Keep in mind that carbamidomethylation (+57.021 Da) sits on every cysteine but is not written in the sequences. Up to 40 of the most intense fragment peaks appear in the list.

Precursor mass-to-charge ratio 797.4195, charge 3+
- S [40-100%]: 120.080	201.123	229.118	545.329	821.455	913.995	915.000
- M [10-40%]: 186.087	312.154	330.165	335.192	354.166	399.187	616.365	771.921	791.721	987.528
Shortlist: {"LDTSFGQVEIELNAEKAPISTK": "likely, 65%", "LDTSFGQVEIELNAEKAPLSTK": "long shot, 25%"}
Mass alone cannot separate the I and L versions.
Marked peaks (top candidate):
- 229.118: b2
- 913.995: y17^2
- 545.329: y5
- 120.080: imm(F)
- 201.123: a2
- 821.455: y15^2
- 771.921: y14^2
- 335.192: y3
- 987.528: y18^2
- 186.087: int GQ
- 616.365: y6
- 399.187: b4-H2O
- 330.165: b3
- 312.154: b3-H2O

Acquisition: The sample: material: biological traces on historical clothing; extract: SDS-PAGE single band, trypsin digest. The sample was digested using trypsin. Acquisition was done on Orbitrap Astral.